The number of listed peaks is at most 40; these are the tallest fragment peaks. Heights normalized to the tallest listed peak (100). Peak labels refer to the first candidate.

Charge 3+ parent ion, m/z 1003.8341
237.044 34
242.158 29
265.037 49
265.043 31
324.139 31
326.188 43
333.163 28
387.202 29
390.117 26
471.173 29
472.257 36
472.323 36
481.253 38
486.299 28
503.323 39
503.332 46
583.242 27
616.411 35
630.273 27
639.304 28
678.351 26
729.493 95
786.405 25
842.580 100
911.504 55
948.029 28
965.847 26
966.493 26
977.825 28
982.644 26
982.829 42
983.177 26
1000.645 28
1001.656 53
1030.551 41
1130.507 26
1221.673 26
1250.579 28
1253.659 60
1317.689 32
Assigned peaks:
- y4, 503.332
- y5, 616.411
- y6, 729.493
- y7, 842.580
- y8^2, 472.323
- y9, 1000.645
- y4-17, 486.299
- y9-18, 982.644
- b11-17^2, 630.273
Ranked matches:
* DC[+45.9877]LQGFQLTHSLGGGTGSGM[+15.9949]GTLLISKIR, probability 0.50
* DC[+45.9877]LQGFQLTHSLGGGTGSGM[+15.9949]GTLLLSKIR, probability 0.10
* other, probability 0.40
Leucine and isoleucine cannot be told apart here.
Observed mass: 3008.480 Da

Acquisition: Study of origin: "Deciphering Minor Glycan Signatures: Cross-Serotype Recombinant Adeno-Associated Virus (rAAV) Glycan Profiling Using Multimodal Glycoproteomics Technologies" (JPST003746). Sample conditions: organism: adeno-associated virus (recombinant vector); strain: AAV serotype 5; material: purified recombinant AAV vector preparation. Digestion enzyme: Asp-N. The data come from timsTOF fleX MALDI-2.